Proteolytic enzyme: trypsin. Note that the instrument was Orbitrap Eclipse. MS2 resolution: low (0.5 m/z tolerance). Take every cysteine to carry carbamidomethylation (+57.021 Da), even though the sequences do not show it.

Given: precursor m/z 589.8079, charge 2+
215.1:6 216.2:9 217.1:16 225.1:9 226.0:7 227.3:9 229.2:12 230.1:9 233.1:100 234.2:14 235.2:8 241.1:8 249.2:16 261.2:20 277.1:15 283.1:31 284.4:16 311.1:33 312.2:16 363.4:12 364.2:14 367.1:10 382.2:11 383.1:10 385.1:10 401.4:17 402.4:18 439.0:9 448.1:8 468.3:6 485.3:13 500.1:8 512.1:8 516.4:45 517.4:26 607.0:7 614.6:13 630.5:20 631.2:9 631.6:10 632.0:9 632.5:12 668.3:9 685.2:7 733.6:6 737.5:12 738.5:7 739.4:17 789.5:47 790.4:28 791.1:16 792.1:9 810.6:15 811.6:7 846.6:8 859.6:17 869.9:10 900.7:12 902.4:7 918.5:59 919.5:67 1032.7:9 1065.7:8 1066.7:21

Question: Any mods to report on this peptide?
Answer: Yes; acetylation on the N-terminus and oxidation on M1.

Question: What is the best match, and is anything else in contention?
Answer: [+42.0106]-M[+15.9949]AESGKEKIK
Certainty: 0.99

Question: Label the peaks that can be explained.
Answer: 233.1 a2, 919.5 b8, 918.5 y8, 789.5 y7, 790.4 y7 M+1, 517.4 y4, 261.2 b2, 902.4 b8-17